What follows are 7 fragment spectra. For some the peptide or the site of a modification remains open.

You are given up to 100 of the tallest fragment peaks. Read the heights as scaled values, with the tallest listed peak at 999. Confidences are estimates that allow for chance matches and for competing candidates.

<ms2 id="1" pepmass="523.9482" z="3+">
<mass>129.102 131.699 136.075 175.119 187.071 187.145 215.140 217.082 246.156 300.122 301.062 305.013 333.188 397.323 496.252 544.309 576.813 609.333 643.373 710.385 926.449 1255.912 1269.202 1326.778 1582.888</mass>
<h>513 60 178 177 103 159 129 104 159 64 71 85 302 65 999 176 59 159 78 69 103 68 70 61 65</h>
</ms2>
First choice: AKGTSVVTDTIYSAR at M+1
Probability: 0.98
Monoisotopic mass: 1567.8206 Da
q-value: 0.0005
Protein's organism: Bacillus subtilis
Fragment matches:
ion	m/z
imm(Y)	136.075
y1	175.119
int(TI-CO)	187.145
int(TI)	215.140
int(TD)	217.082
y2	246.156
y3	333.188
y4	496.252
b6	544.309
y5	609.333
b7	643.373
y6	710.385
y8	926.449

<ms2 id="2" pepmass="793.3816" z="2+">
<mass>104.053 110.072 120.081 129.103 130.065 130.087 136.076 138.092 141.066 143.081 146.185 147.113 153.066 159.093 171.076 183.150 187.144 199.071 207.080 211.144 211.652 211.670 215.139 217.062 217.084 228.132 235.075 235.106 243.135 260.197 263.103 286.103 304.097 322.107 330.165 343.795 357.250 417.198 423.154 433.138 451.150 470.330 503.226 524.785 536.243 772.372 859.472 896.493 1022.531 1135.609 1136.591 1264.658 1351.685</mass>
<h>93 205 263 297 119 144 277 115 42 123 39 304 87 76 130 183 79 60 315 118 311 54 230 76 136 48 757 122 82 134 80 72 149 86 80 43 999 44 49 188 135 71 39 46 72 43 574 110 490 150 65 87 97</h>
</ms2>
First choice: M[+15.9949]SSELYGW[+31.9898]NLPLK
Probability: 0.85
Monoisotopic mass: 1584.7494 Da
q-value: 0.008
Protein's organism: Bacillus subtilis
Fragment matches:
ion	m/z
imm(M)	104.053
y1-H2O	129.103
y1-NH3	130.087
imm(Y)	136.076
y1	147.113
imm(W)	159.093
b2-CH4SO	171.076
int(LP-CO)	183.150
int(SE-H2O)	199.071
a2	207.080
int(LP)	211.144
int(EL-CO)	215.139
b2-H2O	217.062
int(SE)	217.084
b2	235.075
int(EL)	243.135
y2	260.197
b3-H2O	304.097
b3	322.107
int(SEL)	330.165
y3	357.250
int(SSEL)	417.198
a4	423.154
b4-H2O	433.138
b4	451.150
y4	470.330
int(GW[+31.9898]NL)	503.226
y7	859.472
y8	1022.531
y9	1135.609
y10	1264.658
y11	1351.685

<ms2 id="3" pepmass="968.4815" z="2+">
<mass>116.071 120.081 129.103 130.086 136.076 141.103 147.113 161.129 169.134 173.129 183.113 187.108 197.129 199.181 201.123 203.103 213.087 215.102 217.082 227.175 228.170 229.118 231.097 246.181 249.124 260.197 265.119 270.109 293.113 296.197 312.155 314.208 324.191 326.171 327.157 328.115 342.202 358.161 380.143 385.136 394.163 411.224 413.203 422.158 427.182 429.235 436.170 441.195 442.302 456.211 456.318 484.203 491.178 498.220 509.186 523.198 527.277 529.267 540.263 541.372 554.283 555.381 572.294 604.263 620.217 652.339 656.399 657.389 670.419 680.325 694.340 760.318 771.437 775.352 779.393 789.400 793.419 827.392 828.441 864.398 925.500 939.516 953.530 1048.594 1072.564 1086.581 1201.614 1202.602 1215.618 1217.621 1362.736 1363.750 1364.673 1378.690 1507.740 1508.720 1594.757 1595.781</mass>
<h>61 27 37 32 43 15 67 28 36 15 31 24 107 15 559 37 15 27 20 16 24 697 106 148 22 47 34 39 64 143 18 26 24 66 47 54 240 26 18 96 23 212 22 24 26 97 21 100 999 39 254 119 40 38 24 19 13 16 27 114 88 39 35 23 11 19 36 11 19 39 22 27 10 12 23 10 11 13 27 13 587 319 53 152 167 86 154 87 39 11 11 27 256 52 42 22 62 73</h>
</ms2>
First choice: DLLSE[+14.0157]YDFPGDDVPVIK
Probability: 0.90
Monoisotopic mass: 1934.9513 Da
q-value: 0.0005
Protein's organism: Bacillus subtilis
Fragment matches:
ion	m/z
imm(F)	120.081
y1-H2O	129.103
y1-NH3	130.086
imm(Y)	136.076
y1	147.113
int(VP-CO)	169.134
int(DV-CO)	187.108
int(VP)	197.129
int(LL-CO)	199.181
a2	201.123
int(SE[+14.0157]-CO)	203.103
int(SE[+14.0157]-H2O)	213.087
int(DV)	215.102
int(LL)	227.175
b2	229.118
int(SE[+14.0157])	231.097
y2	260.197
int(PGD)	270.109
int(VPV)	296.197
int(DVP)	312.155
a3	314.208
b3-H2O	324.191
b3	342.202
int(PGDD)	385.136
int(SE[+14.0157]Y)	394.163
b4-H2O	411.224
int(E[+14.0157]YD)	422.158
int(DDVP)	427.182
b4	429.235
y4	456.318
int(PGDDV)	484.203
int(SE[+14.0157]YD)	509.186
b5-H2O	554.283
y5	555.381
b5	572.294
y6	670.419
y9	939.516
y10	1086.581
y11	1201.614
y12	1364.673
y13	1507.740
y14	1594.757

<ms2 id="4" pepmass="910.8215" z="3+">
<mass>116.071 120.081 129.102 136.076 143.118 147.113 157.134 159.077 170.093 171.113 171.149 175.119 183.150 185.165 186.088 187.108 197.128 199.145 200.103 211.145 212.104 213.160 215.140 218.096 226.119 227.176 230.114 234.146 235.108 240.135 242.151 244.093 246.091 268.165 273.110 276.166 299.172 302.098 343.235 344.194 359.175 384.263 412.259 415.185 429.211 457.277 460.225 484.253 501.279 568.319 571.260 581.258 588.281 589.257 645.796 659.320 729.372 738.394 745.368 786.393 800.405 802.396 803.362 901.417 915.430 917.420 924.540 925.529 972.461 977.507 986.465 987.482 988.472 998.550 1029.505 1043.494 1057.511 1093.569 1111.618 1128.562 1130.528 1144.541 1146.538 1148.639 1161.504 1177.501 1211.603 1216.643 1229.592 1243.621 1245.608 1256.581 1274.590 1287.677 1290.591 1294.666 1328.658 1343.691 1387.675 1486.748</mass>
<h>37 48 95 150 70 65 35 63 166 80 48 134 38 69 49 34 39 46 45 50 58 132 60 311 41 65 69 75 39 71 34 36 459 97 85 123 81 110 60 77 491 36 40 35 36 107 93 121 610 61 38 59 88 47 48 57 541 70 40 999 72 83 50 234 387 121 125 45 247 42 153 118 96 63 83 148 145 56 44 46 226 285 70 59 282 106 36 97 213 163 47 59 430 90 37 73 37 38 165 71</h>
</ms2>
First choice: unknown

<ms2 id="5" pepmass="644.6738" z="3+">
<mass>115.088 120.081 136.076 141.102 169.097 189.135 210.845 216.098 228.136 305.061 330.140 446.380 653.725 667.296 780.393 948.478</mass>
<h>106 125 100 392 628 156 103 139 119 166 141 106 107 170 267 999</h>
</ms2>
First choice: SQNIVTDLLPALDSFER[+14.0157]
Probability: 0.25
Close rivals: SQNIVTDLLPALDSFE[+14.0157]R (0.10); SQNIVTDLLPALD[+14.0157]SFER (0.05)
Fragment matches for the leading candidate:
ion	m/z
imm(F)	120.081
int(PA-CO)	141.102
int(PA)	169.097
y1	189.135
b2	216.098
int(NI)	228.136
b3	330.140
y5	667.296
y6	780.393
y8	948.478

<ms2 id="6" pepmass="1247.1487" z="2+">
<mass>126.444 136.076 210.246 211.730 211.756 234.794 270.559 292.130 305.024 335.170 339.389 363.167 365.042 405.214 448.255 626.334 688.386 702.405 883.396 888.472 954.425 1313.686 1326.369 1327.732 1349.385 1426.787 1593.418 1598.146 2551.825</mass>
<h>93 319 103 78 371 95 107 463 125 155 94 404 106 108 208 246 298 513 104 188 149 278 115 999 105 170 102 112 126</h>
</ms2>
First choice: AGYAIEYDAIVPTQLWPTLE[+14.0157]TK
Probability: 0.35
Fragment matches:
ion	m/z
imm(Y)	136.076
b3	292.130
a4	335.170
b4	363.167
int(GYAI)	405.214
int(PTQLW)	626.334
y6	702.405
b8	883.396
y7	888.472
b9	954.425
y11	1327.732
y12	1426.787

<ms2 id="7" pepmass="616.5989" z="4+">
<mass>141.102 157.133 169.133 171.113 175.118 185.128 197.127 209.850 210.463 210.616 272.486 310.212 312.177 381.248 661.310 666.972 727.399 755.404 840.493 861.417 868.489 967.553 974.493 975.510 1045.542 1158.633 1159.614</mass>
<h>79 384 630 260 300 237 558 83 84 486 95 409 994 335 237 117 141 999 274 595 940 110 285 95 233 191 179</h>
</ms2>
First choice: AIVRDGE[+14.0157]IVAAPVLALSLSFDHR
Probability: 0.35
Close rivals: AIVR[+14.0157]DGEIVAAPVLALSLSFDHR (0.30); AIVRD[+14.0157]GEIVAAPVLALSLSFDHR (0.20)
Protein's organism: Bacillus subtilis
Fragment matches for the leading candidate:
ion	m/z
a2	157.133
int(PV-CO)	169.133
int(VA)	171.113
y1	175.118
b2	185.128
int(PV)	197.127
int(PVL)	310.212
y2	312.177
int(APVL)	381.248
y5	661.310
y20+++	727.399
b7	755.404
a8	840.493
y7	861.417
b8	868.489
b9	967.553
y8	974.493
y9	1045.542
y10	1158.633

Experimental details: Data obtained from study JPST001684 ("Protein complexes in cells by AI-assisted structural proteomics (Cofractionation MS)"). The sample was obtained from Bacillus subtilis subsp. subtilis str. 168. The proteins were cleaved with trypsin. Acquisition instrument: Q Exactive.